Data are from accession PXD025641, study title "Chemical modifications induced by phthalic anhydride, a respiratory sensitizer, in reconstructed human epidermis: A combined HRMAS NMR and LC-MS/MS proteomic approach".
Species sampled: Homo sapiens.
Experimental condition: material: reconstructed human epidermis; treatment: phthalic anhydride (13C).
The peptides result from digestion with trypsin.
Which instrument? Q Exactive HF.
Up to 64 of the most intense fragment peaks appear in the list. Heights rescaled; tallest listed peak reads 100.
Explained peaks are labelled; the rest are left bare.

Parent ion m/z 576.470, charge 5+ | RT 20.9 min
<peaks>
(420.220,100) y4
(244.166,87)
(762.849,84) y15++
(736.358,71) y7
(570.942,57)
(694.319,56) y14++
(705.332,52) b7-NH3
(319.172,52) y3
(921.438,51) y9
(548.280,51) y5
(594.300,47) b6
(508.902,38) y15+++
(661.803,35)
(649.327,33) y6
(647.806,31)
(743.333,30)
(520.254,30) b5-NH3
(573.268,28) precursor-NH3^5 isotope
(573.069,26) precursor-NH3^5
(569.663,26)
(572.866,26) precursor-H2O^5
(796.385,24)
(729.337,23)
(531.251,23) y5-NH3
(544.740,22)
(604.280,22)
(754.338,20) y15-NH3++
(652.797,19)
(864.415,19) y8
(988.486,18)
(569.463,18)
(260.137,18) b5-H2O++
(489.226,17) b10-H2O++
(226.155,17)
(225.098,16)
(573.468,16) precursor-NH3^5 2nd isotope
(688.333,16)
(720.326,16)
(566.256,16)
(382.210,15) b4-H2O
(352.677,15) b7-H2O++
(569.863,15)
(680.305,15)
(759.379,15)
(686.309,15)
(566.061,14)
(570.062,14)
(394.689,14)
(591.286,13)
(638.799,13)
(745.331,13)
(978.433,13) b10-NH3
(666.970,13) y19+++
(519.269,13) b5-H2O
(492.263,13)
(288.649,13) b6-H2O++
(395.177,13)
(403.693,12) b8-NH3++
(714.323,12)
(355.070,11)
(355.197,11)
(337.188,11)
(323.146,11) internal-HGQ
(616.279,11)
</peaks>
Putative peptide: QGTIHGQTGDTTR(+0.98)HGQSGHGQSTQTGSR
Estimated confidence: 0.35
Competing matches: QGTIHGQTGDTTRHGQSGHGQSTQTGSR at M+1 [0.05]
Measured neutral mass: 2877.314 Da